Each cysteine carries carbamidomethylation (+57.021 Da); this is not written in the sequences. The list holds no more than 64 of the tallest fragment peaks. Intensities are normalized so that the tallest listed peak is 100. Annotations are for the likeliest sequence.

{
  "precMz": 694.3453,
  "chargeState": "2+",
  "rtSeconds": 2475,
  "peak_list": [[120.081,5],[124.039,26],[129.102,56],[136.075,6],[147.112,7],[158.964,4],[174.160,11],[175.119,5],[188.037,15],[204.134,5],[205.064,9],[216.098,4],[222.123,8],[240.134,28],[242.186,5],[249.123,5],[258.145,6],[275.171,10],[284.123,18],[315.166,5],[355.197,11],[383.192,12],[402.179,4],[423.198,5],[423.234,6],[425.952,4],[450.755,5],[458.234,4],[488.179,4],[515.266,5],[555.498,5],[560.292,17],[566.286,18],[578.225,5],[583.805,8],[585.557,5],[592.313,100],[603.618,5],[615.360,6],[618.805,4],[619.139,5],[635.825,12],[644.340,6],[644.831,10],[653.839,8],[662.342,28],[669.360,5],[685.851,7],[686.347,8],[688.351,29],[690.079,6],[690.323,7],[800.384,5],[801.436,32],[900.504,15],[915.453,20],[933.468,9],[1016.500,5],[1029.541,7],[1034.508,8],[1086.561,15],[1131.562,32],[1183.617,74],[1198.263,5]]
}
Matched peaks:
mz,ion
175.119,y_1
423.234,y_3
560.292,y_4
688.351,y_5
801.436,y_6
900.504,y_7
450.755,y_7++
1029.541,y_8
1086.561,y_9
1183.617,y_10
592.313,y_10++
205.064,b_2
488.179,b_5
583.805,y_10-NH3++
662.342,prec-CH4SO++
284.123,int PGE
383.192,int PGEV
120.081,imm(F)
Interpretation: GM[Oxidation]PGEVLQHFTR (prob. 99%)
PTMs: oxidation on M2
Calculated monoisotopic mass: 1386.6714 Da
Mass error: +3.3 ppm
Bonds covered: 9 of 11
Residues whose order the peaks leave open: G1-M2, F10-T11

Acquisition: The digestion used trypsin. Instrument of acquisition: Q Exactive HF.